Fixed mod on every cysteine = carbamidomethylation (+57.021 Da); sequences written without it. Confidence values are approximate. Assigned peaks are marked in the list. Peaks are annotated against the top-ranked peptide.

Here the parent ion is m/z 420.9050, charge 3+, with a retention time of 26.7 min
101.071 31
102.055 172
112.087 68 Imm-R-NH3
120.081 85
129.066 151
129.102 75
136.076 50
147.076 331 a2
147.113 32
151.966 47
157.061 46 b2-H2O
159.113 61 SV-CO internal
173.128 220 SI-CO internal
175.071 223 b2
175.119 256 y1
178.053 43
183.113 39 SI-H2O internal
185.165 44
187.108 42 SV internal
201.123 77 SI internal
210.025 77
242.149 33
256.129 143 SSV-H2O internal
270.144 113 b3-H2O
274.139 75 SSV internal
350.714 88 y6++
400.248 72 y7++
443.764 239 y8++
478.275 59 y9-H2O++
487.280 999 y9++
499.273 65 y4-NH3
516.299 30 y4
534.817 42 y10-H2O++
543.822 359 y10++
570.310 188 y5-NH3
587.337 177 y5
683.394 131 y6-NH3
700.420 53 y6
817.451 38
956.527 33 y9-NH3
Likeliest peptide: SSISSVIAANRR (very high)
PTMs: none; Calculated monoisotopic mass: 1259.6946 Da; Backbone bonds with an ion: 8 of 11; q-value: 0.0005; Measured neutral mass: 1259.693 Da; Order not fixed by the main ion series: A9-R11

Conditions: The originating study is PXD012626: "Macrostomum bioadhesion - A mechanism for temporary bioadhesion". Sample source (organism): Macrostomum lignano. Recorded for this sample: strain: DV1; material: adhesive footprints. enzyme=trypsin. Instrument = Q Exactive; fragmentation = HCD.